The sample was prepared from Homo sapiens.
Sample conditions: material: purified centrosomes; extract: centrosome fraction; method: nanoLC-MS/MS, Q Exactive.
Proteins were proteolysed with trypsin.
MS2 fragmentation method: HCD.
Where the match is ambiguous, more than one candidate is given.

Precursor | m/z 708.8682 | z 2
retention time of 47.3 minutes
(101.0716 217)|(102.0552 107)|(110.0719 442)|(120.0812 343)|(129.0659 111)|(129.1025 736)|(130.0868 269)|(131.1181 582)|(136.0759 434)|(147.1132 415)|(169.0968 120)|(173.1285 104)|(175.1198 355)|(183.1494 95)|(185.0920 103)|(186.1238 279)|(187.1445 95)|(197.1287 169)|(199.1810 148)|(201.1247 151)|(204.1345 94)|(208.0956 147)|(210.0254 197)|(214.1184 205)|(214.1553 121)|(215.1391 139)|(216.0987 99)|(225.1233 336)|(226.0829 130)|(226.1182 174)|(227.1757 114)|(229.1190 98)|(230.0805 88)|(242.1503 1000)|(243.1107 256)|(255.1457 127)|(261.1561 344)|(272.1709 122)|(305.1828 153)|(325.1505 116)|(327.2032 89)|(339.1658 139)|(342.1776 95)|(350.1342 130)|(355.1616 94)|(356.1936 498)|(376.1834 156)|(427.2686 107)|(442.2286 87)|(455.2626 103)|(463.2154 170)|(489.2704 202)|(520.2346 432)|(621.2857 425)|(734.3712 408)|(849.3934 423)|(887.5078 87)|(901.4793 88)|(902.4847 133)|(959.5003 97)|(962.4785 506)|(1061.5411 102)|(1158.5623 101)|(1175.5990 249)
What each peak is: 101.0716 = immonium Q; 129.1025 = y1-H2O; 130.0868 = y1-NH3; 147.1132 = y1; 186.1238 = NV-CO internal; 187.1445 = LT-CO internal; 197.1287 = LT-H2O internal; 201.1247 = LD-CO internal; 214.1184 = NV internal; 214.1553 = a2; 215.1391 = LT internal; 225.1233 = b2-NH3; 229.1190 = LD internal; 242.1503 = b2; 243.1107 = QN internal; 261.1561 = y2; 327.2032 = NVL internal; 339.1658 = b3-NH3; 342.1776 = QNV internal; 356.1936 = b3; 376.1834 = y3; 427.2686 = a4; 442.2286 = NVLD internal; 455.2626 = b4; 463.2154 = y4; 520.2346 = y5; 621.2857 = y6; 734.3712 = y7; 849.3934 = y8; 962.4785 = y9; 1061.5411 = y10; 1158.5623 = y11-NH3; 1175.5990 = y11
Likeliest peptide: LQNVLDLTGSDNK (99%)
Modified residues: none
Matched intensity: 63%
Backbone bonds with an ion: 11 of 12
From protein: Centriolin (CNTRL, Q7Z7A1)
Organism: Homo sapiens
Observed mass: 1415.722 Da
Residues the ladder does not order: L1-Q2